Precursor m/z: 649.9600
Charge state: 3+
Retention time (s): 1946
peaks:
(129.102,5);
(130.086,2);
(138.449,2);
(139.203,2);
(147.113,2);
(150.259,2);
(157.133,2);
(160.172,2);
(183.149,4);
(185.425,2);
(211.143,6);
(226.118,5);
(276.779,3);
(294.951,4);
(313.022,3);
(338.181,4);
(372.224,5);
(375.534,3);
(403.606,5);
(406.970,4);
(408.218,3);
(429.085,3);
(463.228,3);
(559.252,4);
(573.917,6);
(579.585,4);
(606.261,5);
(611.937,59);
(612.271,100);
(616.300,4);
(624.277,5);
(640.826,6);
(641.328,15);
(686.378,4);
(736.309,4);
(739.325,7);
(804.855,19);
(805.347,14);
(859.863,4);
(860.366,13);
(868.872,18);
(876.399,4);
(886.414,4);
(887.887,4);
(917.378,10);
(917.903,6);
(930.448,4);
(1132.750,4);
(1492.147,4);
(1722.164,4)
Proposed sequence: LPQ[Deamidated]METEGMDEGKEPQK
Confidence: 70%
Runners-up: LPQMETEGMDEGKEPQK with an M+1 precursor, 30%
A deamidated peptide is hard to tell from a heavier isotope of the unmodified one.
Protein's organism: Homo sapiens
Neutral mass: 1946.858 Da
Marked peaks under the best match:
- y14²⁺, 804.855
- y15-H2O²⁺, 860.366
- y13²⁺, 739.325
- y16²⁺, 917.903
- b2, 211.143
- y11²⁺, 624.277
- y3, 372.224
- y1-H2O, 129.102
- y6, 686.378
- y8, 930.448
- a2, 183.149
- y7²⁺, 408.218
- y1-NH3, 130.086
- y1, 147.113

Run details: The biological source of the sample is Homo sapiens. Protease: trypsin. These are HCD spectra.